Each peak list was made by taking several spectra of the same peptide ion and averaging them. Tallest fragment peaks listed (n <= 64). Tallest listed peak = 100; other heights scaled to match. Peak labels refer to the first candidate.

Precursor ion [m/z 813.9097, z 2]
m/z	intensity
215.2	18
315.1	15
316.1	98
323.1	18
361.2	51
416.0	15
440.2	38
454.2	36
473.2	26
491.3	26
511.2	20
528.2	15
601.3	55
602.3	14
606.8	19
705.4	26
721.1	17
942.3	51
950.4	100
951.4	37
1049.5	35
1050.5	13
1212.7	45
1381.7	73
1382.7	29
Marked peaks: y3 at 361.2; y10 at 950.4; y11 at 1049.5; y12 at 1212.7; y12^2+ at 606.8; y14^2+ at 721.1; b3 at 316.1; b9 at 942.3; b14 at 1381.7; b10-H2O^2+ at 511.2; y10 isotope at 951.4; y11 isotope at 1050.5; b14 isotope at 1382.7
ID: DAEVYVHGAPAGVDVK
Confidence: 0.99
Next best: none close
Elemental formula: C72H111N19O24

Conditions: This sample is of Zea mays origin. Fragmentation by HCD. Low-resolution MS/MS; allow 0.5 m/z on fragment masses.